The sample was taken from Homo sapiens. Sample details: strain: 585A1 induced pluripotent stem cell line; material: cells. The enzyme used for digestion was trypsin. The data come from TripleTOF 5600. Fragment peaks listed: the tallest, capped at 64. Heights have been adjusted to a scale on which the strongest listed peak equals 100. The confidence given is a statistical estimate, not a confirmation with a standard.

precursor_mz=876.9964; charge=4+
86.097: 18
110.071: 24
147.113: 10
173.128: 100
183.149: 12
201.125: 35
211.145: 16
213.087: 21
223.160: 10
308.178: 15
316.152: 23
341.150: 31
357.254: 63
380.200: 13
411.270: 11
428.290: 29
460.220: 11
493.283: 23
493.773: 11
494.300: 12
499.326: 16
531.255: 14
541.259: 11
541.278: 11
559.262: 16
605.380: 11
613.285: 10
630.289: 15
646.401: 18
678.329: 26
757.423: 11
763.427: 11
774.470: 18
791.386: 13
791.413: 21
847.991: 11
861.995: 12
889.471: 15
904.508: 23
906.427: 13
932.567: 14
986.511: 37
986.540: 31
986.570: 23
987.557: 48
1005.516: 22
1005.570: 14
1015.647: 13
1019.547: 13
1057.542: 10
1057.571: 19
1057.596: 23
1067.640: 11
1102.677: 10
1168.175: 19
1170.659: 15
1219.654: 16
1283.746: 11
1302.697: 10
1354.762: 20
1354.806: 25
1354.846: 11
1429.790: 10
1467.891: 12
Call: SLDPSNLEHLITPLVTIGHIALLAPDQFAAPLK
Posterior probability: 0.90
Formula: C162H262N40O46; From protein: Sister chromatid cohesion protein PDS5 homolog B (PDS5B, Q9NTI5); Protein's organism: Homo sapiens; Precursor neutral mass: 3503.956 Da; Order not fixed by the main ion series: S1-L2, P4-I11, T12-H19, P31-L32
Fragment annotation: 86.097 (L/I immonium) | 110.071 (H immonium) | 147.113 (y1) | 173.128 (a2) | 183.149 (int PL-CO) | 201.125 (b2) | 211.145 (int PL) | 213.087 (int DP) | 316.152 (b3) | 341.150 (int PDQ) | 357.254 (y3) | 411.270 (y4-NH3) | 428.290 (y4) | 493.283 (int LEHL) | 493.773 (y9++) | 499.326 (y5) | 630.289 (int PDQFAA) | 646.401 (y6) | 678.329 (int PSNLEH) | 757.423 (y7-NH3) | 774.470 (y7) | 889.471 (y8) | 986.540 (y9) | 1019.547 (b19++) | 1057.571 (y10) | 1168.175 (b22++) | 1170.659 (y11) | 1219.654 (b11) | 1283.746 (y12) | 1302.697 (b12-H2O) | 1354.762 (y13) | 1467.891 (y14)